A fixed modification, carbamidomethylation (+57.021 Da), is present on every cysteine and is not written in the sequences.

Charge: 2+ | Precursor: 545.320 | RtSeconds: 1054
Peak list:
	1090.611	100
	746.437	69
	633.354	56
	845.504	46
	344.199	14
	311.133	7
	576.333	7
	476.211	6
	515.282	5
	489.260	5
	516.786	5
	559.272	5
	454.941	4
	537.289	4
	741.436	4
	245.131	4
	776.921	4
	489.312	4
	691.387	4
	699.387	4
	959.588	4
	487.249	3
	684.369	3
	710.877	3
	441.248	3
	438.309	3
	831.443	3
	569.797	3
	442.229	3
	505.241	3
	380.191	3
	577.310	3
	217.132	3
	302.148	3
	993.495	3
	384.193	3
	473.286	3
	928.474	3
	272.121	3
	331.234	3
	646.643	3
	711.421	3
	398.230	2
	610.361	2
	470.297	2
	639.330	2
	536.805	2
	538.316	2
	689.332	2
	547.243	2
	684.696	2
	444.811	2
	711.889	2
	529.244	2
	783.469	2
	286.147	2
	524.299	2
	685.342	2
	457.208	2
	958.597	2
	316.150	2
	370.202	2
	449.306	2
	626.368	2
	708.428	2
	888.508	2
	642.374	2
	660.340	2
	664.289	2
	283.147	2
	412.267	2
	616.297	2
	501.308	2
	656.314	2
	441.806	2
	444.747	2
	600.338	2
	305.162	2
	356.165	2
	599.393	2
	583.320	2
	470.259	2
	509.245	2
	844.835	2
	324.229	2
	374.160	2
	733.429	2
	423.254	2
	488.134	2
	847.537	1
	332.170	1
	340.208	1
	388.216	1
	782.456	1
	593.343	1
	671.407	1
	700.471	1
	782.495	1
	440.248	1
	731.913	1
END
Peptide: MLVIGSSALAK (99%)
Modifications: none | Calculated monoisotopic mass: 1088.6264 Da | Bond coverage: 6 of 10 | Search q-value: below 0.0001 | Neutral mass: 1088.625 Da | Order not fixed by the main ion series: S6-A8, L9-K11
Peaks accounted for:
m/z 746.44: y8
m/z 633.35: y7
m/z 845.50: y9
m/z 344.20: b3
m/z 576.33: y6
m/z 245.13: b2
m/z 331.23: y3
m/z 536.81: parent-NH3++
m/z 958.60: y10
m/z 583.32: b6-H2O
m/z 423.25: y9++

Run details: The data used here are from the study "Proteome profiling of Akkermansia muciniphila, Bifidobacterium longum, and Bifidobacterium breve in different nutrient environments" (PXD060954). Species of origin: Akkermansia muciniphila ATCC BAA-835. Experimental condition: strain: ATCC BAA-835; treatment: monoculture; medium: BHI base medium; material: cell pellet; time: 24 h. Digestion enzyme: trypsin. The experiment used timsTOF Pro as its mass spectrometer.